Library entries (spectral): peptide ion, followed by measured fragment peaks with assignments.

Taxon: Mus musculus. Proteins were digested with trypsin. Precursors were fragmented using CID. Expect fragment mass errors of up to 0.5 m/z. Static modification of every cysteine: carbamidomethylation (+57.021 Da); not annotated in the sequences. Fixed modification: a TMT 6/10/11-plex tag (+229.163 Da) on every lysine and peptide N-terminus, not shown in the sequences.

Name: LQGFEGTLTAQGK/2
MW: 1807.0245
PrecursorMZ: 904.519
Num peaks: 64
343.1 185 b1
376.2 210 y1
433.1 224 y2
471.2 229 b2
528.3 138 b3
561.3 92 y3
632.2 254 y4
634.1 82
647.1 136 a4
675.2 234 b4
733.2 239 y5
734.3 135 y5 13C
735.4 84
776.3 127 a5
804.2 560 b5
805.2 179 b5 13C
829.3 389 y6-NH3
830.3 450
842.2 86
846.4 127 y6
847.4 89 y6 13C
861.6 152
864.3 81
869.4 128
873.2 73
876.2 110
877.5 153
882.3 228
883.4 142
886.4 280
893.2 257
895.4 999 parent-H2O 2+
896.5 117
947.3 72 y7
962.4 122 b7
976.7 83
978.2 341
979.3 496
980.3 73
1004.4 639 y8
1005.6 99
1031.2 109
1036.4 76
1075.3 176 b8
1083.9 76
1115.8 76
1133.3 178 y9
1176.4 255 b9
1229.4 94 b10-H2O
1231.5 81
1247.3 93 b10
1280.7 74 y10
1337.5 223 y11
1338.4 84 y11 13C
1375.6 160 b11
1448.4 110
1465.5 312 y12
1466.6 118 y12 13C
1578.5 148
1649.6 161
1650.6 242
1651.5 253
1652.6 163
1653.6 120
Chance of being right: 0.99

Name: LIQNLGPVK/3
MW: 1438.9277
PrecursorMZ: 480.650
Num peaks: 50
169.1 14
254.2 12
277.8 27
286.2 12
286.9 999 y3 2+
306.4 16
315.4 616 y4 2+
316.4 18
350.0 63
371.9 62 y5 2+
376.3 166 y1
377.3 24 y1 13C
384.2 13
392.5 115
406.6 624 b5 2+
426.3 30
427.0 11
428.7 17
434.2 14
435.0 982 b6 2+
435.9 78
446.0 22
448.5 11
454.5 18
459.1 14
459.9 20
463.0 37
466.5 17
469.2 46
470.7 15
472.1 48
475.1 328
507.0 15
507.9 10
519.1 41
525.0 13
533.1 127 b8 2+
572.4 421 y3
573.4 123 y3 13C
574.3 23
585.2 10
629.3 309 y4
630.5 173
698.3 131 b4
699.3 55 b4 13C
700.2 13
811.4 183 b5
812.5 138
868.4 218 b6
869.6 196
Chance of being right: 0.99

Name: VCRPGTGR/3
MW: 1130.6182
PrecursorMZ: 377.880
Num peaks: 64
158.1 46
175.2 189 y1
176.2 44
223.3 127
230.2 93
238.3 43
244.4 121 y5 2+
251.1 181
264.3 252
279.8 74
300.2 68
301.3 68
309.3 164
313.7 66
315.1 43
323.3 661 b3 2+
324.7 86
325.4 82
329.2 238 b1
333.2 65 y3
341.6 40
342.6 180
343.5 116
345.1 40
345.8 49
347.7 296
349.0 38
351.6 338
352.3 125
356.5 142
358.1 372
360.1 295
361.1 96
363.2 420
366.4 107
369.0 394
371.9 438
387.5 37
390.2 98 y4
402.2 69 y7 2+
414.4 52
442.2 81
450.9 84 b6 2+
452.0 68
465.2 63
469.3 43
470.2 76
475.2 51
476.2 51
479.3 427 b7 2+
487.3 999 y5
488.4 679
489.4 362
502.7 67
503.8 36
505.2 290
506.4 70
536.3 39
557.8 52
573.3 132
574.4 49
580.3 141
600.2 44
628.3 71
Chance of being right: 0.99